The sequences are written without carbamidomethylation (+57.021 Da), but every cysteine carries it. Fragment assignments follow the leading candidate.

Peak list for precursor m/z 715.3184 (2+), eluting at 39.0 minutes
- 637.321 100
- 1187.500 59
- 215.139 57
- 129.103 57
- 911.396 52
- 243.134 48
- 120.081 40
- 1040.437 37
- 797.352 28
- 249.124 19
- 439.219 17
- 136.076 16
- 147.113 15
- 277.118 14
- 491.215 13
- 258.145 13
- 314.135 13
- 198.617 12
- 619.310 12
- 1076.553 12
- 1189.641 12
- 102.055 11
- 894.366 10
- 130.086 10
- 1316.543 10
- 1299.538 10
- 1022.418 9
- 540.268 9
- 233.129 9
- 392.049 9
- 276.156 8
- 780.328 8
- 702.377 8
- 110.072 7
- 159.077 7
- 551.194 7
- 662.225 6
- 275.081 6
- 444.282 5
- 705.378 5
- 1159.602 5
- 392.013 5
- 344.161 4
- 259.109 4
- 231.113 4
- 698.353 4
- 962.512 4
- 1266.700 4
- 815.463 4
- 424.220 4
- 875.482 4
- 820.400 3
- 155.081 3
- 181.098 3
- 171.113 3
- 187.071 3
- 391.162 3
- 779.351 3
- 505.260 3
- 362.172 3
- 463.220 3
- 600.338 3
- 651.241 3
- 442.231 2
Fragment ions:
  147.113 y1
  276.156 y2
  439.219 y3
  540.268 y4
  637.321 y5
  797.352 y6
  911.396 y7
  1040.437 y8
  1187.500 y9
  1316.543 y10
  243.134 b2
  129.103 y1-H2O
  130.086 y1-NH3
  258.145 y2-H2O
  619.310 y5-H2O
  780.328 y6-NH3
  894.366 y7-NH3
  1022.418 y8-H2O
  215.139 a2
  249.124 EF-CO internal
  259.109 EF-H2O internal
  275.081 NC internal
  277.118 EF internal
  344.161 PTY-H2O internal
  362.172 PTY internal
  391.162 FEN internal
  491.215 PTYE internal
  551.194 FENC internal
  102.055 imm. E
  120.081 imm. F
  136.076 imm. Y
Best match: IEFENCPTYEK
ID confidence: near certain
Other candidates: n/a
Molecular formula: C63H92N14O22S
Bond coverage: 10 of 10
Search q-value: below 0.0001
Precursor neutral mass: 1428.622 Da
Probably co-isolated: KLINSGLSLASAEK [z=2] - y5 505.260, y7 705.378, y9 875.482, y10 962.512, y11 1076.553, y12 1189.641

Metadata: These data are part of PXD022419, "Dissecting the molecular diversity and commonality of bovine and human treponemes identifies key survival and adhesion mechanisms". Experimental condition: organism: Treponema phagedenis; material: cell pellet. Protein cleavage by trypsin. Spectrometer: Q Exactive.